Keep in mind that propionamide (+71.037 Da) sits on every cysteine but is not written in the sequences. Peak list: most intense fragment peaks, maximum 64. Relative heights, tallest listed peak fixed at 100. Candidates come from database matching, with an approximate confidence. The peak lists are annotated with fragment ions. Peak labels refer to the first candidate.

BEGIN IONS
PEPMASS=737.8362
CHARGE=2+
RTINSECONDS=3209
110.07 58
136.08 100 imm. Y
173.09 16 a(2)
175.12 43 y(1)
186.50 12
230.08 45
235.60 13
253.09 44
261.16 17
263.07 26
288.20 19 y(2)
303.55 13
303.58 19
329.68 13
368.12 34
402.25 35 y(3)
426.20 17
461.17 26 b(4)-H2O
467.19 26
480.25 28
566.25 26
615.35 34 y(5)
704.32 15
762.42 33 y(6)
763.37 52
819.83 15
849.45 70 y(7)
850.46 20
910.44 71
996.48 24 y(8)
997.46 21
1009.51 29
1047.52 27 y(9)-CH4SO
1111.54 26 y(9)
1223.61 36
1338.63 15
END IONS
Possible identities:
  EAYDM[Oxidation]SFNVNLR (confidence 99%)
Molecular formula: C63H95N17O22S
Calculated monoisotopic mass: 1473.6558 Da
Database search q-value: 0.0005
Taxon: Bos taurus
Order not shown by the fragments: E1-Y3, N8-V9
Likely interfering peptide: HDDVVFPADASFR, 2+, precursor 738.35. Ions: 253.09 = b(2) | 368.12 = b(3) | 467.19 = b(4) | 480.25 = y(4) | 566.25 = b(5) | 763.37 = y(7) | 910.44 = y(8) | 1009.51 = y(9) | 1338.63 = y(12)

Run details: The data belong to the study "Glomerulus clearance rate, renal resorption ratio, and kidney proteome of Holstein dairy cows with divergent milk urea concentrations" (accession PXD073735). Taxon: Bos taurus. Experimental condition: strain: German Holstein; material: kidney cortex and medulla; medium: total mixed ration, 15% crude protein. Enzymatic digestion was performed using trypsin. Acquired on Q Exactive HF.